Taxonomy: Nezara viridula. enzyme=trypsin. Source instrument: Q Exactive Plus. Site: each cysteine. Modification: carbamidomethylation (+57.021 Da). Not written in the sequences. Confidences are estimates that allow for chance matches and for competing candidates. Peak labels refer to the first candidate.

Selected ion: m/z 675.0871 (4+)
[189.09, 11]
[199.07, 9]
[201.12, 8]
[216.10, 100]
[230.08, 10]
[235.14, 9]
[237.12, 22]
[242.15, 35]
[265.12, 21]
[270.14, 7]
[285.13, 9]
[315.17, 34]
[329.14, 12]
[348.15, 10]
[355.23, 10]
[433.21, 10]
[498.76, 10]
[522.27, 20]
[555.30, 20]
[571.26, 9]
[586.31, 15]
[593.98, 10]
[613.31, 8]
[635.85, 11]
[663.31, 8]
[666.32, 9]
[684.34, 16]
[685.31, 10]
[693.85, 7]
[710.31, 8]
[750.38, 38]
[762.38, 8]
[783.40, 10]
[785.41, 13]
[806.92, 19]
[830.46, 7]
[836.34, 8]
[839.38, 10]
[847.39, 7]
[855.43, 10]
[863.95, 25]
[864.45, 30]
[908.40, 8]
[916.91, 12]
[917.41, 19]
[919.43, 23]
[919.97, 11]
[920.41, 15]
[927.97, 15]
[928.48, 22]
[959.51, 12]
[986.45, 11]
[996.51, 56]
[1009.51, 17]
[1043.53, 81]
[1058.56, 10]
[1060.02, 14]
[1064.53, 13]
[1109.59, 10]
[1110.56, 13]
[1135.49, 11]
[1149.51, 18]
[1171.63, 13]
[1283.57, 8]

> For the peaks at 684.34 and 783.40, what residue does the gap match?
A difference of 99.06 is observed; it matches valine (V), residue mass 99.07.

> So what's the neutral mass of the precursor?
2696.319 Da, calculated as (m/z − 1.00728) × 4.

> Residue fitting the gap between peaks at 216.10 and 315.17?
The residue matching the gap of 99.07 is valine (V), residue mass 99.07.

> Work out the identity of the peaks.
216.10 → b2
1043.53 → y9
750.38 → y13^2+
315.17 → b3
864.45 → y15^2+ isotope
863.95 → y15^2+
928.48 → y16^2+ isotope
237.12 → internal-YT-CO
265.12 → internal-YT
555.30 → y5
522.27 → y9^2+
806.92 → y14^2+
1009.51 → y17^2+
684.34 → y6
927.97 → y16^2+
586.31 → y10^2+
1060.02 → y18^2+
1110.56 → y19^2+
1171.63 → y10
329.14 → internal-NDV
635.85 → y11^2+
855.43 → y15-NH3^2+
783.40 → y7
230.08 → internal-ND
199.07 → b2-NH3

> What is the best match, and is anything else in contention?
- TNVYTTYQNINDVKPYVEGSHVR | 0.99

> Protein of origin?
Vitellogenin (NEZAVI_LOCUS342, A0A9P0E2W5), residues 1122 to 1144.

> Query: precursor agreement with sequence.
Calc. m/z 675.0871, error -0.1 ppm.

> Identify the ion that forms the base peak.
Identity of m/z 216.10: b2 - the first 2 residues (TN), charge 1+.